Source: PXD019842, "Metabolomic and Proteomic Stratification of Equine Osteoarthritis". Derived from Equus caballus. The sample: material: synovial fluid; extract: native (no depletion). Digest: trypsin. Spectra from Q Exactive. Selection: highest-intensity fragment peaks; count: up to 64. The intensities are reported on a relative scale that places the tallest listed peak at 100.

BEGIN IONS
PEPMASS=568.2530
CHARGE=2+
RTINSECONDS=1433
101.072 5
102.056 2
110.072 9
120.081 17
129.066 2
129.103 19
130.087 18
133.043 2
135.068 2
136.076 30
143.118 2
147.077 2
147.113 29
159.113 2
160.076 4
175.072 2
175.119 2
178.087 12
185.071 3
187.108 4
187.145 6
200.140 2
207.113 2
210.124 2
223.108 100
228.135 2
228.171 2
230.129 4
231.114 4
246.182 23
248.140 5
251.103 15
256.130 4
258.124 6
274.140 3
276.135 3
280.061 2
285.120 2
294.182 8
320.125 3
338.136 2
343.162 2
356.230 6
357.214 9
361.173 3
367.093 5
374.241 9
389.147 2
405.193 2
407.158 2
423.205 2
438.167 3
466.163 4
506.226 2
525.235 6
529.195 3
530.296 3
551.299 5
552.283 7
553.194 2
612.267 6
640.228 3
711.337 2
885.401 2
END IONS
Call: SYSSVSC(+47.98)QVK
Assignment confidence: 0.90
Alternative assignments: none
Calculated mass: 1134.4863 Da
Mass error: +4.5 ppm
Cleavages seen: 8 of 9
Observed mass: 1134.491 Da
Residues the ladder does not order: S1-Y2
Annotated peaks: {"147.113": "y1", "246.182": "y2", "374.241": "y3", "525.235": "y4", "612.267": "y5", "711.337": "y6", "885.401": "y8", "251.103": "b2", "338.136": "b3", "129.103": "y1-H2O", "130.087": "y1-NH3", "228.171": "y2-H2O", "356.230": "y3-H2O", "357.214": "y3-NH3", "320.125": "b3-H2O", "407.158": "b4-H2O", "506.226": "b5-H2O", "223.108": "a2", "147.077": "SS-CO internal", "159.113": "SV-CO internal", "175.072": "SS internal", "187.108": "SV internal", "200.140": "QV-CO internal", "228.135": "QV internal", "256.130": "SSV-H2O internal", "274.140": "SSV internal", "280.061": "C(+47.98)Q internal", "361.173": "SSVS internal", "367.093": "SC(+47.98)Q internal", "466.163": "VSC(+47.98)Q internal", "101.072": "imm. Q", "136.076": "imm. Y"}